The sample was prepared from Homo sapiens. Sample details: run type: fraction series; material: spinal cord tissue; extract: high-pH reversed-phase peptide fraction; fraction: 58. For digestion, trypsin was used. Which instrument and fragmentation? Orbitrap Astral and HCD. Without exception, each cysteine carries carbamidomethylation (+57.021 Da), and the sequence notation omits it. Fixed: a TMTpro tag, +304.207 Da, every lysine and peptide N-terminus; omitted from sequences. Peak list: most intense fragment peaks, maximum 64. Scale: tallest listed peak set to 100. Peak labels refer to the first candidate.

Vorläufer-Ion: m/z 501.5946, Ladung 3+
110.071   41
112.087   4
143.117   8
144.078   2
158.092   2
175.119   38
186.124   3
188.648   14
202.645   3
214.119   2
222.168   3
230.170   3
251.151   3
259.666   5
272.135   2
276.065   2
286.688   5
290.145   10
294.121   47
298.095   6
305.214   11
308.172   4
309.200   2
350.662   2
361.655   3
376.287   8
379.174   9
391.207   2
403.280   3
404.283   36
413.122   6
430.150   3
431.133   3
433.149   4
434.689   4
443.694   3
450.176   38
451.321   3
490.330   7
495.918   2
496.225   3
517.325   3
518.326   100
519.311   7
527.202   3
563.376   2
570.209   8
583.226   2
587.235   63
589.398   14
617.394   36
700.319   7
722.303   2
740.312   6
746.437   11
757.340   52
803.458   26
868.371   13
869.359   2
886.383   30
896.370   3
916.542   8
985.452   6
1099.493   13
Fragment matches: y1 +R 175.119, y2 +D 290.145, y3 +C 450.176, y4 +H 587.235, y4²⁺ 294.121, y5 +I 700.319, y5²⁺ 350.662, y6 +G 757.340, y6²⁺ 379.174, y7 +E 886.383, y7²⁺ 443.694, y8 +V 985.452, y9 +N 1099.493, b1 +V 404.283, b2 +N 518.326, b3 +V 617.394, b4 +E 746.437, b5 +G 803.458, b6 +I 916.542, y1-NH3 158.092, y2-H2O 272.135, y3-NH3 433.149, y4-NH3 570.209, y6-NH3 740.312, y7-H2O 868.371, y7-NH3 869.359, y7-H2O²⁺ 434.689, a1 376.287, a2 490.330, a3 589.398, parent-NH3³⁺ 495.918, internal NV-CO 186.124, internal NV 214.119, internal IH 251.151, internal CD 276.065, internal HC 298.095, internal GIH 308.172, internal HCD 413.122, imm H 110.071, imm R-NH3 112.087, tag ion 305.214
Ranking:
1. VNVEGIHCDR - secure
Calculated mass: 1501.7632 Da | Matched intensity: 89% | Bond coverage: 9 of 9 | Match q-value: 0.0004 | Source protein: Laminin subunit alpha-2 (LAMA2, P24043) | Protein positions: 1138-1147 | Species: Homo sapiens | Neutral mass: 1501.762 Da | Order not shown by the fragments: none